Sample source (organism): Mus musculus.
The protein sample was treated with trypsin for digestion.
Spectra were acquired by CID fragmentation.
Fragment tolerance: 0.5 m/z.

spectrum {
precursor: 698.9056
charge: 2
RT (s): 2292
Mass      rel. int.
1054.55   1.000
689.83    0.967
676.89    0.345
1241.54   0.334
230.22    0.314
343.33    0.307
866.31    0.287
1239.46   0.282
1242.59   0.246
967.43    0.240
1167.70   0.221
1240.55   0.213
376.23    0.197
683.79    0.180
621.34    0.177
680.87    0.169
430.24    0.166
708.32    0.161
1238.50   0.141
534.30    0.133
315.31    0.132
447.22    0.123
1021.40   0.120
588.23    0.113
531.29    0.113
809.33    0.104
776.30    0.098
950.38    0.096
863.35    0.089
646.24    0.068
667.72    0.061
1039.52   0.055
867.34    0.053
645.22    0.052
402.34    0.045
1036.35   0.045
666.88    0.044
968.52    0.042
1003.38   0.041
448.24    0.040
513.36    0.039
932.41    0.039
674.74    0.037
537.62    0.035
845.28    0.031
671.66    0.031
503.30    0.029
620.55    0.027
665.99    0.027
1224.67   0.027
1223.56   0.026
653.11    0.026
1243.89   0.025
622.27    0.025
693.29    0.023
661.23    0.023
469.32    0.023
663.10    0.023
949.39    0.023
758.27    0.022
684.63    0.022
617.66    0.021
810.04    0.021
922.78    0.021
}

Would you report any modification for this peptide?
Yes, modified as follows: a TMT 6/10/11-plex tag on the N-terminus and a TMT 6/10/11-plex tag on K10.

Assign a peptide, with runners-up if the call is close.
(+229.16)-ISTGTSSSAK(+229.16)
Confidence: 99%

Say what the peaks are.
[(1054.55, "y9"), (689.83, "precursor-H2O++"), (343.33, "b1"), (866.31, "y7"), (967.43, "y8"), (376.23, "y1"), (621.34, "y4"), (430.24, "b2"), (708.32, "y5"), (534.30, "y3"), (315.31, "a1"), (447.22, "y2"), (1021.40, "b9"), (588.23, "b4"), (531.29, "b3"), (809.33, "y6"), (776.30, "b6"), (950.38, "b8"), (863.35, "b7"), (867.34, "y7 M+1"), (402.34, "a2"), (968.52, "y8 M+1"), (1003.38, "b9-H2O"), (448.24, "y2 M+1"), (513.36, "b3-H2O"), (932.41, "b8-H2O"), (503.30, "a3"), (622.27, "y4 M+1"), (949.39, "y8-H2O")]

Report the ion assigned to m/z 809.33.
m/z 809.33, ion y6, the last 6 residues (TSSSAK), charge 1+.